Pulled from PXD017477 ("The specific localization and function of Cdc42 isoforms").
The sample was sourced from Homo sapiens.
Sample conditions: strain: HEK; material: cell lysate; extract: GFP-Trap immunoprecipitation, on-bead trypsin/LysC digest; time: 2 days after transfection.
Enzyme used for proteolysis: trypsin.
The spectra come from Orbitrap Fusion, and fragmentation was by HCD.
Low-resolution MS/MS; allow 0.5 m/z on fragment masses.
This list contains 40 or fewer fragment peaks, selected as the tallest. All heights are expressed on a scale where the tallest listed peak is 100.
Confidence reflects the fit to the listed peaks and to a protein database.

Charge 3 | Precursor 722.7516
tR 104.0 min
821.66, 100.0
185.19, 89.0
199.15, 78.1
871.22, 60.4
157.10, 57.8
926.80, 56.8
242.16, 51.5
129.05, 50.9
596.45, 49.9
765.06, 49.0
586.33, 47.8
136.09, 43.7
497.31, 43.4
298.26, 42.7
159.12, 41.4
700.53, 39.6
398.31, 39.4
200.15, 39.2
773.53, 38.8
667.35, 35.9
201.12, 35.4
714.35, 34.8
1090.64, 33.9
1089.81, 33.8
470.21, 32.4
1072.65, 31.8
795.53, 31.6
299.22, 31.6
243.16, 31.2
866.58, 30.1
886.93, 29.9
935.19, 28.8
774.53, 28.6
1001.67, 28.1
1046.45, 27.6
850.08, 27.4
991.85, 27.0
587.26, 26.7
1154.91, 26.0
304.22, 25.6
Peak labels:
- 821.66: y14^2+
- 185.19: b2
- 871.22: y15^2+
- 157.10: a2 or y1-H2O
- 765.06: y13^2+
- 586.33: y10^2+
- 298.26: b3
- 700.53: y12^2+
- 773.53: y6
- 1072.65: y9
- 935.19: y16^2+
- 1001.67: y8
- 991.85: y17^2+
- 304.22: y2
Proposed peptide: ALIQVLELDVADIKIVEER
Match confidence: 99%
PTMs: none | Formula: C97H168N24O31 | Calculated mass: 2165.2307 Da | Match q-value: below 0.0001 | From protein: TELO2-interacting protein 1 homolog (TTI1, O43156) | Residues: 431-449 | Species: Homo sapiens